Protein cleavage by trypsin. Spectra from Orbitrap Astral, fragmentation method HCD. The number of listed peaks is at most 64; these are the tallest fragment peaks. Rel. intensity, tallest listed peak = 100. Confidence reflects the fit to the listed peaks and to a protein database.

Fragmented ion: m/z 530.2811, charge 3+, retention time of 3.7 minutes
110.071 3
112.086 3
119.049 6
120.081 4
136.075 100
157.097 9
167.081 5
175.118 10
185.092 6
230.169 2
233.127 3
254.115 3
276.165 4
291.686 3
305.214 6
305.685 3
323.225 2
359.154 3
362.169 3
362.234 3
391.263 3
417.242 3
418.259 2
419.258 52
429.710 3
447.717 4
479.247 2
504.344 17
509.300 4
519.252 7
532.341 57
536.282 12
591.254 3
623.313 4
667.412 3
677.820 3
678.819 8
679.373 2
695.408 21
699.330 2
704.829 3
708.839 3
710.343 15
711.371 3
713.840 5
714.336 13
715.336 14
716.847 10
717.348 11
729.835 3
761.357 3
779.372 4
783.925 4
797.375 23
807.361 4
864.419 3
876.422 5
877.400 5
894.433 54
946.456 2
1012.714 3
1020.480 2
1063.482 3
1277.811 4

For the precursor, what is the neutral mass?
Taking the proton mass 1.00728 off the m/z and then multiplying by 3 gives 1587.821 Da.

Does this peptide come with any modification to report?
Reportable modification: yes; a TMTpro tag on the N-terminus.

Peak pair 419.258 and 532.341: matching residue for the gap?
Gap 113.083: leucine or isoleucine (L/I), residue mass 113.084.

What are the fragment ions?
imm R-NH3 = 112.086, imm Y = 136.075, int. PS-CO = 157.097, int. PS-H2O = 167.081, y1 = 175.118, int. PS = 185.092, y2 = 276.165, intact tag = 305.214, int. PSSS = 359.154, int. PYT = 362.169, a1 = 391.263, b1 = 419.258, y8(2+) = 447.717, a2 = 504.344, y4-NH3 = 519.252, b2 = 532.341, y4 = 536.282, y5 = 623.313, a3 = 667.412, b3 = 695.408, y6 = 710.343, y7-H2O = 779.372, y7 = 797.375, y8-H2O = 876.422, y8-NH3 = 877.400, y8 = 894.433

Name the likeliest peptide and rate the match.
1. [+304.2071]-NLYPSSSPYTR: secure

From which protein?
Protein SGT1 homolog (SUGT1, Q9Y2Z0), residues 275 to 285.

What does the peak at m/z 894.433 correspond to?
For m/z 894.433, the assignment is y8: the last 8 residues (PSSSPYTR), charge 1+.

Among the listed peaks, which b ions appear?
b1, b2 and b3.